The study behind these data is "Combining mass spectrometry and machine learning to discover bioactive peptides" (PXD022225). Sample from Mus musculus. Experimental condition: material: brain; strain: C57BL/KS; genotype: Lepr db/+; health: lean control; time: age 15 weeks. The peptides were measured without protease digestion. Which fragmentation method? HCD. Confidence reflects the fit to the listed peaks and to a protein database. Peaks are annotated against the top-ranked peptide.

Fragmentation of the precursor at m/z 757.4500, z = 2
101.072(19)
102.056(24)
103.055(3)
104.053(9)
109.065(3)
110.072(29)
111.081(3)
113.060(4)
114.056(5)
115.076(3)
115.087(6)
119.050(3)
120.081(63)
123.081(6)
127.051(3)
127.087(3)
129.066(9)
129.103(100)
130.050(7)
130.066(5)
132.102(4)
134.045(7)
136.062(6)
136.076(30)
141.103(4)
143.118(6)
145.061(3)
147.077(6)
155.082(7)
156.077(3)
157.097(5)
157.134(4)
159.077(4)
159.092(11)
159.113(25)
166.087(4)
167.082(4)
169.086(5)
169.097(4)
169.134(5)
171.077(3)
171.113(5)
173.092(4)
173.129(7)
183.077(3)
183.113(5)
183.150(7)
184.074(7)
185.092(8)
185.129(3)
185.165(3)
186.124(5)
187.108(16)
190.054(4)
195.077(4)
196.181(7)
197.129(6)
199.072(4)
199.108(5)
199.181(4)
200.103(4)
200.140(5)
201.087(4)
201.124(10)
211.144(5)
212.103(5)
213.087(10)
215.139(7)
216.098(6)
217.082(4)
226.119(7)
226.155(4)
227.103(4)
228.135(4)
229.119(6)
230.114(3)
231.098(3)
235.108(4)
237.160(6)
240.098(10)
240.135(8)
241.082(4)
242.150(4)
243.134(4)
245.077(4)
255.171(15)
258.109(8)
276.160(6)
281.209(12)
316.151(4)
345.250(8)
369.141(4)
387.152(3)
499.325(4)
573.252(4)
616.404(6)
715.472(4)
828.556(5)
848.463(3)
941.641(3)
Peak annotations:
* 345.250 = y3
* 616.404 = y6
* 715.472 = y7
* 828.556 = y8
* 941.641 = y9
* 187.108 = b2
* 316.151 = b3
* 573.252 = b5
* 169.097 = b2-18
* 159.113 = a2
* 101.072 = imm. Q
* 102.056 = imm. E
Peptide call: SVEQEILVTGIKVV (0.90)
Mods: none
Formula: C68H120N16O22
Calculated monoisotopic mass: 1512.8763 Da
Error: +6.0 ppm
Explained intensity: 16%
Bonds covered: 7 of 13
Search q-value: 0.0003
Precursor neutral mass: 1512.885 Da
Stretches of unproven order: S1-V2, Q4-E5, T9-I11, K12-V14